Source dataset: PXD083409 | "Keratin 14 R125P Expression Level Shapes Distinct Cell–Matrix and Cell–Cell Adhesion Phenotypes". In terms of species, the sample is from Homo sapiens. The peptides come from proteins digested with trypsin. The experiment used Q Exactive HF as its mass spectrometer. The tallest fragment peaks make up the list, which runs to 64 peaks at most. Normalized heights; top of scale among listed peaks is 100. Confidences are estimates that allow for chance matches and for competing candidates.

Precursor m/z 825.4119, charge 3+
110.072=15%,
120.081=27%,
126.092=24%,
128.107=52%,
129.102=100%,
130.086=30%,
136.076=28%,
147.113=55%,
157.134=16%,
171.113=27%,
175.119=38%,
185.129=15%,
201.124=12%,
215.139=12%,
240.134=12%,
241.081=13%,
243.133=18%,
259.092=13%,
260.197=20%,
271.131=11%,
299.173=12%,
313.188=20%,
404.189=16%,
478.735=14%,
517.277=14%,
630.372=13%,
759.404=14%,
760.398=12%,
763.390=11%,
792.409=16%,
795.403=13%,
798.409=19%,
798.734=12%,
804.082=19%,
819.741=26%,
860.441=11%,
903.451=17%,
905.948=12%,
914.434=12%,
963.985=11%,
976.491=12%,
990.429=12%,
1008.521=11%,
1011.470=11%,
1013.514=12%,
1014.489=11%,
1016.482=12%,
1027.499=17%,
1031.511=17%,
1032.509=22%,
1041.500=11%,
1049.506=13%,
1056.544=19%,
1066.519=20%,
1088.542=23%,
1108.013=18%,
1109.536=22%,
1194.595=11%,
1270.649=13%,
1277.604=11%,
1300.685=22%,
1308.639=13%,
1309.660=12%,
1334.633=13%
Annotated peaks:
m/z 147.11: y(1) +K
m/z 260.20: y(2) +L
m/z 1334.63: y(12)
m/z 795.40: y(15) 2+ +AAI
m/z 1008.52: y(19) 2+
m/z 171.11: b(1) +[Acetyl]-K
m/z 299.17: b(2) +Q
m/z 478.74: b(8) 2+
m/z 1027.50: b(9) +A
m/z 905.95: b(16) 2+
m/z 1108.01: b(20) 2+
m/z 129.10: y(1)-H2O
m/z 130.09: y(1)-NH3
m/z 963.99: y(18)-H2O 2+
m/z 1194.60: b(11)-NH3
m/z 1308.64: b(12)-H2O
m/z 804.08: p-CH4SO 3+
m/z 819.74: p-NH3 3+
m/z 313.19: internal LQA
First choice: [Acetyl]-KQC[Carbamidomethyl]ANLQAAIADAEQRGEM[Oxidation]ALK
Probability: 30%
Neutral mass: 2473.214 Da